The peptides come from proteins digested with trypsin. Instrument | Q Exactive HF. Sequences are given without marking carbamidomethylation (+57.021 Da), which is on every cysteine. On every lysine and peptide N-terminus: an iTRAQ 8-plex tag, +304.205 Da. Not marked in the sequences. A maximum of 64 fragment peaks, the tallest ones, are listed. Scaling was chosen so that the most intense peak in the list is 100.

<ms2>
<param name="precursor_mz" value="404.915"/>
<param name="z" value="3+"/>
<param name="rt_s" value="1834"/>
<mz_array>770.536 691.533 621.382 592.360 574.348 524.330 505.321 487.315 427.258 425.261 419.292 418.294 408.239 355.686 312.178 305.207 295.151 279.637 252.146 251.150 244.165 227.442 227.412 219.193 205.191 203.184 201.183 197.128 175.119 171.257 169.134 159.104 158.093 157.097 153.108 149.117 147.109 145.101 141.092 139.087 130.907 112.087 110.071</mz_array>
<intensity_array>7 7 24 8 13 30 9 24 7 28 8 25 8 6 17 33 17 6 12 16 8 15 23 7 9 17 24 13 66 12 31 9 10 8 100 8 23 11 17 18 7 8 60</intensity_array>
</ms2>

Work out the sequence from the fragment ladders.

The precursor ion (m/z 404.915, charge 3+) has a neutral mass of 1211.723 Da.

Take water plus a proton (19.018) as the start and read the y series from the C-terminus:
y1 175.119: +156.101 = R
y2 312.178: +137.059 = H
y3 425.261: +113.083 = L/I
y4 524.330: +99.069 = V
y5 621.382: +97.052 = P
Intact peptide (MH+) less the final y ion: 591.35 = perhaps M + R, or T + W, after taking off the terminal +304.21 (order unknown)

b ladder, starting at 1.007 for a proton, read from the N-terminus:
b1 418.294: +417.287 = L/I with the terminal +304.21
b3 592.360: +174.066 = a gap consistent with S + S

That gives L[174.066]PVLHR; these steps do not settle the rest. L = Leu or Ile.

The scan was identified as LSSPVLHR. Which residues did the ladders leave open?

The gap of 174.066 is SS, calculated 174.064.
Its calculated mass is 1211.729 Da, and the precursor gives 1211.723.

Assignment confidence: firm
Ions assigned: {"110.071": "H immonium", "112.087": "R-NH3 immonium", "158.093": "y1-NH3+", "169.134": "int PV-CO", "175.119": "y1+", "197.128": "int PV", "251.150": "int LH", "295.151": "y2-NH3+", "312.178": "y2+", "408.239": "y3-NH3+", "418.294": "b1+", "425.261": "y3+", "487.315": "b2-H2O+", "524.330": "y4+", "574.348": "b3-H2O+", "592.360": "b3+", "621.382": "y5+"}